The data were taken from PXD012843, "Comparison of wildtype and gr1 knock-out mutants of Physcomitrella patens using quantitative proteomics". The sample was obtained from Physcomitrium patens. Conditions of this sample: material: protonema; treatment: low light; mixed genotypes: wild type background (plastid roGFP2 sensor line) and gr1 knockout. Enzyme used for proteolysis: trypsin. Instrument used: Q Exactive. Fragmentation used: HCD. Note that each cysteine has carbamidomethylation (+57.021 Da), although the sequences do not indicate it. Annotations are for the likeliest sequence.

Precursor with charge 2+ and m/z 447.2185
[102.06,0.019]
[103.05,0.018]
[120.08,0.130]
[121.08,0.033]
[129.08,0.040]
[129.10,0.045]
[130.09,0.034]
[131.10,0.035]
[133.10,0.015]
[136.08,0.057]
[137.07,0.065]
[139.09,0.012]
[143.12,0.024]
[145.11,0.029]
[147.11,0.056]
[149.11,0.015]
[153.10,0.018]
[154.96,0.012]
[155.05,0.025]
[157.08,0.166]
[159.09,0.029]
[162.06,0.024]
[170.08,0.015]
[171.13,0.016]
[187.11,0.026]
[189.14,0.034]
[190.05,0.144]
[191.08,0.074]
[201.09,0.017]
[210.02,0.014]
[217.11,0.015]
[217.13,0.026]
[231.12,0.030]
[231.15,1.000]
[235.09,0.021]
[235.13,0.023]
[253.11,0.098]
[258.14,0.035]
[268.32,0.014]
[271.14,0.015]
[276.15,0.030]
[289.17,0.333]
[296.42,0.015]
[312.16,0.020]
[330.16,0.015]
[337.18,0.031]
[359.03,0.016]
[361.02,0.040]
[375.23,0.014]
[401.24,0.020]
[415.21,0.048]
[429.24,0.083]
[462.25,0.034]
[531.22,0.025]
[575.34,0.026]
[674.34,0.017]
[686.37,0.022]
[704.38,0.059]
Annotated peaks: {"190.05": "b1", "704.38": "y6", "147.11": "y1", "129.10": "y1-H2O", "258.14": "y2-H2O", "462.25": "y4", "130.09": "y1-NH3", "276.15": "y2", "575.34": "y5", "162.06": "a1", "686.37": "y6-H2O", "102.06": "imm(E)", "375.23": "y3"}
Putative peptide: [Acetyl]-M[Oxidation]ELSVEK (90%)
Modifications: acetylation on the N-terminus and oxidation on M1 | Error: +1.4 ppm | Intensity explained: 16% | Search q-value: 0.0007